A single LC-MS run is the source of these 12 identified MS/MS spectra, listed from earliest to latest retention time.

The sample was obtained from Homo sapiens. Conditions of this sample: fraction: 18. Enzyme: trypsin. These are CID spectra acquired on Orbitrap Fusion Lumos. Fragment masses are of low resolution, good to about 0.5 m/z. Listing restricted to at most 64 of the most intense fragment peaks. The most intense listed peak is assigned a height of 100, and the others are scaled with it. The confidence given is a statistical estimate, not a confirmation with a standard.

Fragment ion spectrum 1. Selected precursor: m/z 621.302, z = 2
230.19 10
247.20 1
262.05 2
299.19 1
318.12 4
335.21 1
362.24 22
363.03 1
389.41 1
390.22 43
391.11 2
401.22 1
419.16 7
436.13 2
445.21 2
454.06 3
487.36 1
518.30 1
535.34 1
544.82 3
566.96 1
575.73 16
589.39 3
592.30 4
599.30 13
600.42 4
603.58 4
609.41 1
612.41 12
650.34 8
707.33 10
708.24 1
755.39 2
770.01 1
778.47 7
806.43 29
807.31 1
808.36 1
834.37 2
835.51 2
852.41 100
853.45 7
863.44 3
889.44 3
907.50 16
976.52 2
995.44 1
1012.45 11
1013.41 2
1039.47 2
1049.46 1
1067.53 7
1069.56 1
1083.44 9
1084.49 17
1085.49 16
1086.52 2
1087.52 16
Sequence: (tmt)-C(cam)PYGVTC(cam)R
Match confidence: very high, 99%
Also possible: none close
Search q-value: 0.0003
From protein: tRNA-dihydrouridine(47) synthase [NAD(P)(+)]-like (DUS3L, Q96G46)
Residues whose order the peaks leave open: none
Peaks accounted for:
y7	852.41
b1	390.22
b5	806.43
a1	362.24
b6	907.50
parent-H2O++	612.41
b4	707.33
b3	650.34
b7	1067.53
y3-NH3	419.16
y7 13C	853.45
a5	778.47
y2-NH3	318.12
y5	592.30
b6-H2O	889.44
y3	436.13
y7-NH3	835.51
y6	755.39
b1 13C	391.11
y2	335.21
b5 13C	807.31
b4 13C	708.24

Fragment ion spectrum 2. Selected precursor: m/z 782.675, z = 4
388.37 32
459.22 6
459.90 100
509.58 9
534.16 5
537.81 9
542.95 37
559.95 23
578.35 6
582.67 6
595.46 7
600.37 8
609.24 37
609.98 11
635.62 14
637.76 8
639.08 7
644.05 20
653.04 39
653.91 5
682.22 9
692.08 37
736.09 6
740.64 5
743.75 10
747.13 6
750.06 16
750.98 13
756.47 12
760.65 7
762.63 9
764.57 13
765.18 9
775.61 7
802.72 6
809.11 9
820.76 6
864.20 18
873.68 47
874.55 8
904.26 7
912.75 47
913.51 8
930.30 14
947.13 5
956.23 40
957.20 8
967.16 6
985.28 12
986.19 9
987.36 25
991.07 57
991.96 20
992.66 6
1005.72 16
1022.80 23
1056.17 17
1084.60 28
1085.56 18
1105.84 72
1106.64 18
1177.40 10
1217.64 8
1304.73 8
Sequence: (tmt)-SK(tmt)EDVTVSPSQEINAPPDENK(tmt)R
Match confidence: very high, 99%
Also possible: none close
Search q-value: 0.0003
From protein: Protein FAM83B (FAM83B, Q5T0W9)
Residues whose order the peaks leave open: S1-D4, P16-D18, E19-K21
Peaks accounted for:
b4++	459.90
y18++	1105.84
b12++	873.68
y14++	912.75
y15++	956.23
b8++	653.04
y10++	692.08
y7++	542.95
y4++	388.37
y7	1084.60
y6 or b14++	987.36
b15++	1022.80
b6++	559.95
y13++	864.20
y7 13C	1085.56
y17++	1056.17
y16++	1005.72
b13++	930.30
y9++	635.62
y11++	756.47
b21+++	985.28
b18++	1177.40
b5++	509.58
b11++	809.11
b8	1304.73
b7	1217.64
y15+++	637.76
y12++	820.76
y8++	578.35
y15-H2O++	947.13

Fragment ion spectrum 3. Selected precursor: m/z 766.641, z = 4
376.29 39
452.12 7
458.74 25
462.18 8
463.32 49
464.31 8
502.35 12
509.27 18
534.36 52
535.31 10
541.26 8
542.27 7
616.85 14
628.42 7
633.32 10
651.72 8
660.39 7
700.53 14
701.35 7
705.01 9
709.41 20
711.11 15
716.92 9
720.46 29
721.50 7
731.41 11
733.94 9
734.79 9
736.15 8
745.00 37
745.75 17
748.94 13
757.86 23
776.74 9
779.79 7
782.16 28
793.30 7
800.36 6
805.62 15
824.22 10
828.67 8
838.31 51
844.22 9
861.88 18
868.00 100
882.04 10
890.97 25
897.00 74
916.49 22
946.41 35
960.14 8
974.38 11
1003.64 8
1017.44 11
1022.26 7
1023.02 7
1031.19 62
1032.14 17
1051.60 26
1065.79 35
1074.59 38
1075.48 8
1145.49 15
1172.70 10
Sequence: (tmt)-ATEETGQAQSGQANC(cam)QGLSPVSVASK(tmt)
Match confidence: very high, 99%
Also possible: none close
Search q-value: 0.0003
From protein: Zinc finger transcription factor Trps1 (TRPS1, Q9UHF7)
Residues whose order the peaks leave open: A1-E4, T5-A8, S10-Q12, Q16-G17, P20-V21
Peaks accounted for:
b18++	1031.19
y3	534.36
y2	463.32
y1	376.29
b19++	1074.59
b13++	745.00
b7 or b16++	946.41
b19-H2O++	1065.79
y5	720.46
y7 or y16++	916.49
b9	1145.49
y8++	502.35
b17++	974.38
y12++	731.41
b8	1017.44
y4	633.32
b15++	882.04
y14++	824.22
y3 13C	535.31
b21++	1172.70
y8	1003.64
y17++	960.14
y2 13C	464.31
b4	660.39
y5 13C	721.50
b6-H2O	800.36

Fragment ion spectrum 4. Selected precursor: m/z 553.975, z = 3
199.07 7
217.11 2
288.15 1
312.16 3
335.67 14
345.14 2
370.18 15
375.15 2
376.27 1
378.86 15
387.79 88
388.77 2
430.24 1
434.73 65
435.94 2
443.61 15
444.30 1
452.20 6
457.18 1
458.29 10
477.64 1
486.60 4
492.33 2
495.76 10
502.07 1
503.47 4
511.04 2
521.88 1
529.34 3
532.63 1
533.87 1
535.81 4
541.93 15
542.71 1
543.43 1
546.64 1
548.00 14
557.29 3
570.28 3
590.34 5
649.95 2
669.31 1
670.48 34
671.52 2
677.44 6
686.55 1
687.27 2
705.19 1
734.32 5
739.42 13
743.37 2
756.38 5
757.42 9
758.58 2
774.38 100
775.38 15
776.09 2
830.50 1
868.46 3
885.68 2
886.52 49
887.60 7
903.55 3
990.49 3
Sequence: (tmt)-DLVLSEPSSQSLR
Match confidence: very high, 99%
Also possible: none close
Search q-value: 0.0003
From protein: Collagen alpha-1(VII) chain (COL7A1, Q02388)
Residues whose order the peaks leave open: S9-Q10, S11-L12
Peaks accounted for:
y7	774.38
y7++	387.79
b6-H2O++	434.73
b6	886.52
b4	670.48
y7-H2O++	378.86
y7 13C	775.38
b4++	335.67
parent-H2O+++	548.00
b5-H2O	739.42
b2	458.29
y9++	495.76
b5	757.42
b6 13C	887.60
y6	677.44
y8++	452.20
y7-H2O	756.38
y5	590.34
b8++	535.81
b9-H2O++	570.28
b3	557.29
a3	529.34
y9	990.49
y8	903.55
b6-H2O	868.46
b1	345.14
y3	375.15
b12++	743.37
b5 13C	758.58
b4 13C	671.52

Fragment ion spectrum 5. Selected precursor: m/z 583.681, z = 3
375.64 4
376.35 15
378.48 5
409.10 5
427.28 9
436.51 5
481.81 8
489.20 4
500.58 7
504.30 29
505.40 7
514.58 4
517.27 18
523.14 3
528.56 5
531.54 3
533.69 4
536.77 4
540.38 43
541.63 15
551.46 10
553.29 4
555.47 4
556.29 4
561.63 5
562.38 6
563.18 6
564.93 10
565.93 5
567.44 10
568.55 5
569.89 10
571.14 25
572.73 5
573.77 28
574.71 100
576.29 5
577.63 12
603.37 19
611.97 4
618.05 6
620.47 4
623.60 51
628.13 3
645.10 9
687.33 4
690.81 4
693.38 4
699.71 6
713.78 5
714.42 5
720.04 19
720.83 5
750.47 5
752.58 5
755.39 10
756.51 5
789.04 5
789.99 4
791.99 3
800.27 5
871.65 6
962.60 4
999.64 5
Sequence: (tmt)-GAEVLTAQFVQK(tmt)
Match confidence: very high, 99%
Also possible: none close
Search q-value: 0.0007
From protein: Protein TASOR 2 (TASOR2, Q5VWN6)
Residues whose order the peaks leave open: G1-A7
Peaks accounted for:
b10++	623.60
y2	504.30
y3	603.37
y1	376.35
b9-H2O++	564.93
b7-H2O++	427.28
y2 13C	505.40
b7	871.65
y4	750.47
b8	999.64

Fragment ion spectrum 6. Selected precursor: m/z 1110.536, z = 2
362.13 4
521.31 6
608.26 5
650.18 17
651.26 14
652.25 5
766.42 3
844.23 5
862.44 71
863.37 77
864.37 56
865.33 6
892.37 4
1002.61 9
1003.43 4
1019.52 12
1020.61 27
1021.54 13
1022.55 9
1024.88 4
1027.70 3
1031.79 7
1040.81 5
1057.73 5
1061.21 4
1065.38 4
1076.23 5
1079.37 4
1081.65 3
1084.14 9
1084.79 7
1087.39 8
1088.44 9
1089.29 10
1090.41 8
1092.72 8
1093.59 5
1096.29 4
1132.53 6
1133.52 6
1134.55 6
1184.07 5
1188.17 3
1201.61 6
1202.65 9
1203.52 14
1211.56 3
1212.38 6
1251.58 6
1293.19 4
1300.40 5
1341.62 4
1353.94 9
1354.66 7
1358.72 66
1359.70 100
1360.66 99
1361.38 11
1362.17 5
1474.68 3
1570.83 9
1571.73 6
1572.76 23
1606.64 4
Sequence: (tmt)-C(cam)MEPDPEIPSAFNSLQR
Match confidence: high, 90%
Also possible: none close
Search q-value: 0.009
From protein: ADP-ribosylhydrolase ARH3 (ADPRS, Q9NX46)
Residues whose order the peaks leave open: C1-M2, P4-D5, P6-E7, P9-R17
Peaks accounted for:
b5	862.44
y12	1358.72
b3	650.18
y9	1019.52
b7	1088.44
y14	1570.83
y10	1132.53
y14 13C	1571.73
b2	521.31
b8	1201.61
b5-H2O	844.23
y12-NH3	1341.62
a1	362.13

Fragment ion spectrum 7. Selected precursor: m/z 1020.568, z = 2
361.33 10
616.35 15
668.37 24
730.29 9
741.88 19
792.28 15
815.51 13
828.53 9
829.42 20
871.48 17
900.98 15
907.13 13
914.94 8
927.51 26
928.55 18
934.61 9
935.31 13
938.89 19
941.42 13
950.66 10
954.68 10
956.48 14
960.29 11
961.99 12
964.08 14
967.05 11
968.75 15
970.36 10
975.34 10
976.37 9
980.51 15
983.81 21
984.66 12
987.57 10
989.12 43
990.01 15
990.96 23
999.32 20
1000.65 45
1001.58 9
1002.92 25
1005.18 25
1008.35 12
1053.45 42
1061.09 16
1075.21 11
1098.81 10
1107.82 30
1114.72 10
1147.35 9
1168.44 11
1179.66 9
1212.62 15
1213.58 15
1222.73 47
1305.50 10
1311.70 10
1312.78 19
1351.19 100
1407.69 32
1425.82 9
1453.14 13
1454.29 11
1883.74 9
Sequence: (tmt)-EQEIVVLQQQLQEAR
Match confidence: high, 90%
Also possible: none close
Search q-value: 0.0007
From protein: Centrosome-associated protein CEP250 (CEP250, Q9BV73)
Residues whose order the peaks leave open: E1-I4, Q8-R15
Peaks accounted for:
y8	1000.65
b10-NH3 or y12-NH3	1407.69
b6	927.51
b6 13C	928.55
b3 or y5	616.35
y10	1212.62
y11	1311.70
b5	828.53
y8 13C	1001.58

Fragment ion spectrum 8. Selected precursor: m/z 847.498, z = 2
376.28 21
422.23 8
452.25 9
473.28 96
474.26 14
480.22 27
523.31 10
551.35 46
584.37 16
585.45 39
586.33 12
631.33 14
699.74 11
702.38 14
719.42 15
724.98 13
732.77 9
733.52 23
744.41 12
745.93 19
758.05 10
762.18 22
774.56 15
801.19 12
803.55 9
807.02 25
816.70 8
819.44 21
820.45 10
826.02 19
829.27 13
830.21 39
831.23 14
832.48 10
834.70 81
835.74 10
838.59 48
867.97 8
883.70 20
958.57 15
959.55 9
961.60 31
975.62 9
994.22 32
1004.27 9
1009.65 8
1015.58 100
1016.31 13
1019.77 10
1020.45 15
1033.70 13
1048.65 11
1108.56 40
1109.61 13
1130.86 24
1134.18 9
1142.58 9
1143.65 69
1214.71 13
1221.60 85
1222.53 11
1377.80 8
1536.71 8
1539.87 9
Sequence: (tmt)-SYAPAEIFLPK(tmt)
Match confidence: very high, 99%
Also possible: none close
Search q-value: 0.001
From protein: Single-strand DNA endonuclease ASTE1 (ASTE1, Q2TB18)
Residues whose order the peaks leave open: P4-A5, E6-I7
Peaks accounted for:
y2	473.28
b9	1221.60
y8	1143.65
parent-H2O++	838.59
b3	551.35
b8	1108.56
b7	961.60
b2	480.22
y4	733.52
y1	376.28
y6-NH3	958.57
b5	719.42
y2 13C	474.26
b8 13C	1109.61
y9	1214.71
b9 13C	1222.53
a3	523.31
y6-NH3 13C	959.55
a2	452.25
y6	975.62
y10	1377.80

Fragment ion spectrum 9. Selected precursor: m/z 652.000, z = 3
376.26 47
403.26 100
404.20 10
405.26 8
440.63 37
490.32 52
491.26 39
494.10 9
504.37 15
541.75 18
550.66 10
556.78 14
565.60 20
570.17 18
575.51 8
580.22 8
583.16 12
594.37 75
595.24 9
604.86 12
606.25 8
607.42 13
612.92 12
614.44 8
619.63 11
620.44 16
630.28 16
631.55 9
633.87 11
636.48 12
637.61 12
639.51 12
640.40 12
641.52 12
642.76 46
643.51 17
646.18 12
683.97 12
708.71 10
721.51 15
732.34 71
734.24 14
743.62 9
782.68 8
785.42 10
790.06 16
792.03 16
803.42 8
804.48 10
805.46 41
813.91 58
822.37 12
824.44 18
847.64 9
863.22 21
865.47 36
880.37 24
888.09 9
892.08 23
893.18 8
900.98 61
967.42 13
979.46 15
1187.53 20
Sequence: (tmt)-FPEC(cam)GFYGLYDK(tmt)
Match confidence: high, 90%
Also possible: none close
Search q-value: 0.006
From protein: Serine/threonine-protein kinase D2 (PRKD2, Q9BZL6)
Residues whose order the peaks leave open: F1-F6, L9-Y10
Peaks accounted for:
b8++	594.37
b10++	732.34
y1	376.26
b8	1187.53
y5	824.44
b11++	790.06
b6	967.42
parent-H2O+++	646.18
b5-NH3	803.42

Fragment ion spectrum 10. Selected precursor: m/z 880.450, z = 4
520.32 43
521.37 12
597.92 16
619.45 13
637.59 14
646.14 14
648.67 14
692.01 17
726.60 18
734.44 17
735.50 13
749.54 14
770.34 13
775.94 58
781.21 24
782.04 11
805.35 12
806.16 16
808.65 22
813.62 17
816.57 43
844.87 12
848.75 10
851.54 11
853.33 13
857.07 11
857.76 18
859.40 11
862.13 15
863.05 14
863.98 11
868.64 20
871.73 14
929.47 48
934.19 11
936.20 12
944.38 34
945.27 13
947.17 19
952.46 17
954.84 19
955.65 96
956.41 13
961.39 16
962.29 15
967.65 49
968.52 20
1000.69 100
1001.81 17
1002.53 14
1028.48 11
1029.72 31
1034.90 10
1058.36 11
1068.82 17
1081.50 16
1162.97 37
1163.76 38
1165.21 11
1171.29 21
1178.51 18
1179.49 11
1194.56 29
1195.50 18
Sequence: (tmt)-LM(ox)SSNSTDLPLNIEC(cam)FMNDK(tmt)DVSGK(tmt)
Match confidence: high, 90%
Also possible: none close
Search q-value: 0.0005
From protein: Heat shock protein 105 kDa (HSPH1, Q92598)
Residues whose order the peaks leave open: L1-D8, P10-L11, N12-I13, E14-K20, S23-K25
Peaks accounted for:
y16+++	775.94
y3	520.32
b13++	816.57
y16++	1162.97
y12++	944.38
b9	1194.56
b9 13C	1195.50
y5	734.44
b8	1081.50
y4	619.45
y3 13C	521.37
y14++	1058.36

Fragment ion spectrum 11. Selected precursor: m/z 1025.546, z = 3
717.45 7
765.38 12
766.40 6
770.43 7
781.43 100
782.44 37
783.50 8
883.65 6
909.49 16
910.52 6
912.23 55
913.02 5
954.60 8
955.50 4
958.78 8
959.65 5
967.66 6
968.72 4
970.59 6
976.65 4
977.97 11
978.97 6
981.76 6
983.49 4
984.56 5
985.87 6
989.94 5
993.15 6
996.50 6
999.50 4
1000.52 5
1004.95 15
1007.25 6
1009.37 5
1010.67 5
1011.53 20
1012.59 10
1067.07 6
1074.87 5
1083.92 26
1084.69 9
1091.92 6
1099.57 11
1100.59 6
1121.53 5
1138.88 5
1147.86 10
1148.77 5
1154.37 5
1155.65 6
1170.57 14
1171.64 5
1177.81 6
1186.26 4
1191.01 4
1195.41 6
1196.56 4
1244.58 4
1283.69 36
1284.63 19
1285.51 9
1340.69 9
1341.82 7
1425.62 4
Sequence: (tmt)-GPVDLSATEALGPLSNAMVLQPPAPM(ox)PR
Match confidence: high, 90%
Also possible: none close
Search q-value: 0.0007
From protein: Arf-GAP with SH3 domain, ANK repeat and PH domain-containing protein 2 (ASAP2, O43150)
Residues whose order the peaks leave open: G1-T8, P13-A17, V19-L20, P22-R28
Peaks accounted for:
y7	781.43
b17++	912.23
y7 13C	782.44
b11	1283.69
b20++	1083.92
b11 13C	1284.63
y8	909.49
b10	1170.57
b18++	977.97
b9	1099.57
b21++	1147.86
b12	1340.69
b12 13C	1341.82
y8 13C	910.52
b8	970.59
b9 13C	1100.59
b10 13C	1171.64
y10	1121.53

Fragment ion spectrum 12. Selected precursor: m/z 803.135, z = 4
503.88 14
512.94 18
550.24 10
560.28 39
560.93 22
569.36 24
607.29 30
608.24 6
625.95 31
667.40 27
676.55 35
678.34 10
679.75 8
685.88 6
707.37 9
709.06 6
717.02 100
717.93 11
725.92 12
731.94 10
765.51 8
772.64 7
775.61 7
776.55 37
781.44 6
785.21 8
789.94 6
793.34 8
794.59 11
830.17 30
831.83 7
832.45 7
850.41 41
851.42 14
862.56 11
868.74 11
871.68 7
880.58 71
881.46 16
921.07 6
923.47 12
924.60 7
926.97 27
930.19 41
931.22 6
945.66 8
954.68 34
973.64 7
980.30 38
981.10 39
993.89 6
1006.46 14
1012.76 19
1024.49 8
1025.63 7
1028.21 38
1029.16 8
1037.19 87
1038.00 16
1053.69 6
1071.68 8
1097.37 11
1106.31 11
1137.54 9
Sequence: (tmt)-YDQATDTILTVTENIFSSMGDAGEM(ox)VR
Match confidence: very high, 99%
Also possible: none close
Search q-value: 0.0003
From protein: Talin-1 (TLN1, Q9Y490)
Residues whose order the peaks leave open: Y1-A4, T5-D6, N14-I15, S18-M19, E24-R27
Peaks accounted for:
y19++	1037.19
y16++	880.58
y8	850.41
y17++	930.19
b16++	1028.21
y18++	980.30
b15++	954.68
y5	607.29
y15++	830.17
b7-H2O	1006.46
y8 13C	851.42
b6	923.47
y4	550.24
y6	678.34
b8	1137.54
b4	707.37
b15-H2O++	945.66
b7	1024.49
y7	793.34
y14++	765.51
b17++	1071.68
b6 13C	924.60